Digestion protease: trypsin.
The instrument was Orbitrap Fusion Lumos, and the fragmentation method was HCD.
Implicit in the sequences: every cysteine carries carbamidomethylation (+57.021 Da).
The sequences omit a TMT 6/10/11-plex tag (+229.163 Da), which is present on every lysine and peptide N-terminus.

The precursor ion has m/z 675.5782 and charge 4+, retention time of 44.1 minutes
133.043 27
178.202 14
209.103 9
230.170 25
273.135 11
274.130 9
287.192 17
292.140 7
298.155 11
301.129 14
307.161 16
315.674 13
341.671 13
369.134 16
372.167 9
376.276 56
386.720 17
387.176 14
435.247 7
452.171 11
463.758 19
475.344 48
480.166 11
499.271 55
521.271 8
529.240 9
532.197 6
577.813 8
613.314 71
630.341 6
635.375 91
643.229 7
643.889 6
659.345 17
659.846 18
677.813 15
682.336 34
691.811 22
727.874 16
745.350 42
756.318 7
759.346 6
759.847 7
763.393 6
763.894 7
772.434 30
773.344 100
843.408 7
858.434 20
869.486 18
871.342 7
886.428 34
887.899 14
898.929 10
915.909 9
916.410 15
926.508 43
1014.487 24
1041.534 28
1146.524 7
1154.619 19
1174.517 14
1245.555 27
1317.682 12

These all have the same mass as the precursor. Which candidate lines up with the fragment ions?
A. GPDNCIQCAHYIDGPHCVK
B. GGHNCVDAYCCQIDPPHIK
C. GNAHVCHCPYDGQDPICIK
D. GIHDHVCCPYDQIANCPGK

Answer: A

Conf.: 99%
Interpreted peaks: 773.344 b5 | 635.375 y3 | 613.314 b4 | 376.276 y1 | 499.271 b3 | 475.344 y2 | 926.508 y6 | 745.350 a5 | 886.428 b6 | 772.434 y4 | 1041.534 y7 | 133.043 immonium C(cam) | 1245.555 b9 | 230.170 whole tag | 1014.487 b7 | 691.811 b10^2+ | 858.434 a6 | 463.758 y6^2+ | 1154.619 y8 | 869.486 y5 | 659.846 y9^2+ 13C | 386.720 y4^2+ | 659.345 y9^2+ | 287.192 b1 | 727.874 y10^2+ | 369.134 internal CAH | 916.410 b14^2+ 13C | 1174.517 b8 | 301.129 internal HY | 1317.682 y9 | 452.171 internal GPHC | 273.135 internal HY-CO | 898.929 y13-NH3^2+ | 915.909 b14^2+ | 529.240 internal HYID | 209.103 internal AH | 372.167 internal AHY | 577.813 y8^2+ | 521.271 y7^2+ | 435.247 y5^2+ | 292.140 internal GPH | 843.408 y12^2+ | 763.894 y11^2+ 13C | 756.318 b5-NH3 | 1146.524 a8 | 763.393 y11^2+ | 532.197 internal CAHY